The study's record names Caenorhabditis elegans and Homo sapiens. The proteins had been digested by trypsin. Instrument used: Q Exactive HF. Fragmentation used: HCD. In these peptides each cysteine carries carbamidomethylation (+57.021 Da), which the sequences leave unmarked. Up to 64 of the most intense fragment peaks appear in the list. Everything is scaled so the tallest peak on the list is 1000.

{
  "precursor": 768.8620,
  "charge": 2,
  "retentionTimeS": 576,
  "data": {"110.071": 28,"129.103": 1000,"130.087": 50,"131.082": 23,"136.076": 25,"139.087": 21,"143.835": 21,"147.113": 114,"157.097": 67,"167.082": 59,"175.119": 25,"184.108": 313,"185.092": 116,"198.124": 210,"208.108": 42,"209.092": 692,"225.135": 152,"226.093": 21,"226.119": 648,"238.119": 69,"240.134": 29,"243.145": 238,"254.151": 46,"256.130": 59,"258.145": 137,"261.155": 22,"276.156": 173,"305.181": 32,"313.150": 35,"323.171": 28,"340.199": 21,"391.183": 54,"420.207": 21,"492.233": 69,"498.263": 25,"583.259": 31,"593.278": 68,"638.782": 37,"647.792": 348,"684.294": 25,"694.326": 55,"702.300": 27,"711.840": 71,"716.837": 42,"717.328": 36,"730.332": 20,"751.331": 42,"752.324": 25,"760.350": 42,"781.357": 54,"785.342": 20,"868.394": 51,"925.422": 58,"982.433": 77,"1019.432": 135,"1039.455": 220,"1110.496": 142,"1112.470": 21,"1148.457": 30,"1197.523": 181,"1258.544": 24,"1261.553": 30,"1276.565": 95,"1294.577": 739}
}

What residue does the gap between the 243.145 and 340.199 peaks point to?
The separation is 97.054, consistent with proline (P) at residue mass 97.053.

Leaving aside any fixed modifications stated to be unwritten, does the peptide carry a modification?
No modifications to list.

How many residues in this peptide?
Length: 16 residues.

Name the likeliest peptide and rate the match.
NKPSAGGGSSTTTDEK
Est. probability: 0.99
Other candidates: none

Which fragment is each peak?
129.103 -> y(1)-H2O+ | 130.087 -> y(1)-NH3+ | 147.113 -> y(1)+ | 157.097 -> internal-PS-CO | 167.082 -> internal-PS-H2O | 185.092 -> internal-PS | 225.135 -> b(2)-H2O+ | 226.119 -> b(2)-NH3+ | 238.119 -> internal-PSA-H2O | 243.145 -> b(2)+ | 256.130 -> internal-PSA | 258.145 -> y(2)-H2O+ | 276.156 -> y(2)+ | 313.150 -> internal-PSAG | 323.171 -> b(3)-NH3+ | 340.199 -> b(3)+ | 391.183 -> y(3)+ | 492.233 -> y(4)+ | 498.263 -> b(5)+ | 593.278 -> y(5)+ | 638.782 -> y(14)-H2O++ | 647.792 -> y(14)++ | 694.326 -> y(6)+ | 711.840 -> y(15)++ | 760.350 -> prec-NH3++ | 781.357 -> y(7)+ | 868.394 -> y(8)+ | 982.433 -> y(10)+ | 1039.455 -> y(11)+ | 1110.496 -> y(12)+ | 1197.523 -> y(13)+ | 1276.565 -> y(14)-H2O+ | 1294.577 -> y(14)+

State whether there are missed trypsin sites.
No missed sites.

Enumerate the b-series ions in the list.
b2, b3 and b5.